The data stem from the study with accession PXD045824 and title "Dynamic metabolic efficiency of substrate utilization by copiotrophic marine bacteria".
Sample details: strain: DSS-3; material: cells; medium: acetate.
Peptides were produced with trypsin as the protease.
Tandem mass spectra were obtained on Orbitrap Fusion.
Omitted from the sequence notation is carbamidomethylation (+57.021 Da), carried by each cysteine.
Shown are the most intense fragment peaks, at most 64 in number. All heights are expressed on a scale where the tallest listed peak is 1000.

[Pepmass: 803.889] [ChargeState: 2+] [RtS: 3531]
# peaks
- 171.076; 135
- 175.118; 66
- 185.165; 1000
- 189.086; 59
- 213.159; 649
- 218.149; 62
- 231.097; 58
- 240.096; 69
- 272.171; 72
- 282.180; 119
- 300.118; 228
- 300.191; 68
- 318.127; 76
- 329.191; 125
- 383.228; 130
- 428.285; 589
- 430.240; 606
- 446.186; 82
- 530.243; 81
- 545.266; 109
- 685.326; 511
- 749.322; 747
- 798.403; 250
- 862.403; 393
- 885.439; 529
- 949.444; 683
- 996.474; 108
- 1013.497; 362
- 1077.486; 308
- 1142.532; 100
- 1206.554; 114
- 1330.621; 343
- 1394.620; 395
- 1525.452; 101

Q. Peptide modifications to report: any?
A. Yes, namely oxidation on M10.

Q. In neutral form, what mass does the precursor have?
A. From (m/z − 1.00728) × 2 we get 1605.763 Da.

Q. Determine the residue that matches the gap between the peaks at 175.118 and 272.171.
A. Gap 97.053: proline (P), residue mass 97.053.

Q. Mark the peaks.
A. 175.118 y1 +R, 272.171 y2 +P, 329.191 y3 +G, 430.240 y4 +T, 545.266 y5 +D, 749.322 y7 +GM(+15.99), 862.403 y8 +L, 949.444 y9 +S, 1077.486 y10 +Q, 1206.554 y11 +E, 1394.620 y13 +ST, 213.159 b2 +LV, 300.191 b3 +S, 685.326 y7-CH4SO, 798.403 y8-CH4SO, 885.439 y9-CH4SO, 1013.497 y10-CH4SO, 530.243 y10-H2O^2+, 1142.532 y11-CH4SO, 1330.621 y13-CH4SO, 282.180 b3-H2O, 383.228 b4-H2O, 185.165 a2, 171.076 int ST-H2O, 189.086 int ST, 231.097 int TE, 300.118 int STE-H2O, 318.127 int STE, 446.186 int STEQ

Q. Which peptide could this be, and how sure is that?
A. LVSTEQSLGM(+15.99)DTGPR, probability 0.99

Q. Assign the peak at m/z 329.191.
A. Identity of m/z 329.191: y3 - the last 3 residues (GPR), charge 1+.

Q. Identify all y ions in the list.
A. y1, y2, y3, y4, y5, y7, y8, y9, y10, y11 and y13.